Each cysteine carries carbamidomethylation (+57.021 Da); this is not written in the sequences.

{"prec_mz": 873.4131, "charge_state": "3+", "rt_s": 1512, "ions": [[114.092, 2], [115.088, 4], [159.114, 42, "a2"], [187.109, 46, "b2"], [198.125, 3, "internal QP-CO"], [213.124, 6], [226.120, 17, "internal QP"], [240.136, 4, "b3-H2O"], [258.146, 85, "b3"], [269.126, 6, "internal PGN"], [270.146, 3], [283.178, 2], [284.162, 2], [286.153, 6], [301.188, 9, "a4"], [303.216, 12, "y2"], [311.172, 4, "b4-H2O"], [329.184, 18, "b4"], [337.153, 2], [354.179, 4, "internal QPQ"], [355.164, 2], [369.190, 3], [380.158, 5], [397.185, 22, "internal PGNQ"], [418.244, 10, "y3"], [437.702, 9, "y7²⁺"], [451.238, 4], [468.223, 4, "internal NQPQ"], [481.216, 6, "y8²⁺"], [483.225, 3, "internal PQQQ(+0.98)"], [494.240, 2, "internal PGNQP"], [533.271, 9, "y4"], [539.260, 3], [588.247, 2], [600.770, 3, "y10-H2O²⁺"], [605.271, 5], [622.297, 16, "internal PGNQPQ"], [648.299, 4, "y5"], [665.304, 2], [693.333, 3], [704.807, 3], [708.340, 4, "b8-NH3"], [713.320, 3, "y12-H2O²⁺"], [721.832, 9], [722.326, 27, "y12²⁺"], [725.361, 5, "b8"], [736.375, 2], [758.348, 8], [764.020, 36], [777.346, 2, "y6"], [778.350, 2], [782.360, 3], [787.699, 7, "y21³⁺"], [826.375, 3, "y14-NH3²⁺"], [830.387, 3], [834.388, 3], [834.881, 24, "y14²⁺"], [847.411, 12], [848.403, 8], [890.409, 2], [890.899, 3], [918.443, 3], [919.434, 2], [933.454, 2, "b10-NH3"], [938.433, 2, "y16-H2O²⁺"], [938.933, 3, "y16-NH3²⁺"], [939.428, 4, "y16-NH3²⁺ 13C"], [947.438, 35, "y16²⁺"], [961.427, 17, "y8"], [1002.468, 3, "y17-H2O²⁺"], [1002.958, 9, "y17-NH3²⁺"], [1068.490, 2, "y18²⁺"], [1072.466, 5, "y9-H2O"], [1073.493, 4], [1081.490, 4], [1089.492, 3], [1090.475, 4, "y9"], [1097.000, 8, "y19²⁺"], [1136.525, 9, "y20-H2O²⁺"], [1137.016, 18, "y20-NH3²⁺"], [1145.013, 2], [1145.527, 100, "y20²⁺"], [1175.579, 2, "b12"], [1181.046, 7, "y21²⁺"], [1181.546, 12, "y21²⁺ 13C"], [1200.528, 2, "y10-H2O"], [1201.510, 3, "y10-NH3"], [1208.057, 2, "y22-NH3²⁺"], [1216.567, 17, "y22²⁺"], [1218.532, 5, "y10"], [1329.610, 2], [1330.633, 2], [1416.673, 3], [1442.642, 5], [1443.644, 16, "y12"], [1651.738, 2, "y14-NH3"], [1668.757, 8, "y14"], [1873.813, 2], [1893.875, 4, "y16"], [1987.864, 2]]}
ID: SVAAPGNQPQPQPQQQ(+0.98)SPEDDDRK
Chance of being right: 80%
Also possible: SVAAPGNQPQPQPQQ(+0.98)QSPEDDDRK, probability 20%
Protein: Basic leucine zipper transcriptional factor ATF-like 3 (BATF3, Q9NR55); Precursor neutral mass: 2617.217 Da

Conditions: The sample originates from Homo sapiens. The digest was prepared with trypsin. Dissociation method: HCD.